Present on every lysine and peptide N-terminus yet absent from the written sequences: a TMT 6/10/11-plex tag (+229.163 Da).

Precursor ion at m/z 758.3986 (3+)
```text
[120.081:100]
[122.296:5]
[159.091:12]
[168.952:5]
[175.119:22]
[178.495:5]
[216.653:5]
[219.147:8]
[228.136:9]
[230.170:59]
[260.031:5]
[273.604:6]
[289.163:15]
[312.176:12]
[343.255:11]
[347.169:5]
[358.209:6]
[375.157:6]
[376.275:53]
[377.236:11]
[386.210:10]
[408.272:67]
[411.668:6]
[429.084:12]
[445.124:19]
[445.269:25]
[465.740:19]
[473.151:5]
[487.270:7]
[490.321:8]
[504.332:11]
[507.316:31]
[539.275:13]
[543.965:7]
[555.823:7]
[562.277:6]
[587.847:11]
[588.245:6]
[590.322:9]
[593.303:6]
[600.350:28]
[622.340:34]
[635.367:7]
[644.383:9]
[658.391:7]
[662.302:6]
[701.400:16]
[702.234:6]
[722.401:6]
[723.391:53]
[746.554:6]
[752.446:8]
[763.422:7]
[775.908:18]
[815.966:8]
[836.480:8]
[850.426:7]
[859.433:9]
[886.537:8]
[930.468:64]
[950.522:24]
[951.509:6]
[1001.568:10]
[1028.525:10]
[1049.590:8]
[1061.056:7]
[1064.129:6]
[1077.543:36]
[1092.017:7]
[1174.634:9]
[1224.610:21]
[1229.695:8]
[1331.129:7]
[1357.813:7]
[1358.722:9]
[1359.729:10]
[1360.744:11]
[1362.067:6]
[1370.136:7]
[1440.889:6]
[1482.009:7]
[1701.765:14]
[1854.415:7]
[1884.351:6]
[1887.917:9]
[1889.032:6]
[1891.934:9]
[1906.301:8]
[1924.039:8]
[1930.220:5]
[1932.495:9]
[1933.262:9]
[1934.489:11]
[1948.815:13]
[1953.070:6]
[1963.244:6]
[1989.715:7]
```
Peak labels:
| m/z | ion |
|---|---|
| 376.275 | y1 |
| 507.316 | y2 |
| 622.340 | y3 |
| 723.391 | y4 |
| 836.480 | y5 |
| 950.522 | y6 |
| 1049.590 | y7 |
| 487.270 | b3 |
| 600.350 | b4 |
| 701.400 | b5 |
| 930.468 | b7 |
| 1077.543 | b8 |
| 1224.610 | b9 |
| 590.322 | y8-NH3(2+) |
| 120.081 | imm(F) |
| 230.170 | intact tag |
Best hit: EGALTNDFFVNLTDMK (confidence 90%)
Modified residues: only the fixed ones; Molecular formula: C96[13C]8H163N21[15N]2O31S; Calculated monoisotopic mass: 2272.1815 Da; Precursor error: -3.3 ppm; Bonds covered: 12 of 15; Precursor neutral mass: 2272.174 Da

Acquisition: Digestion of the proteins employed trypsin. For these spectra the fragmentation method was HCD.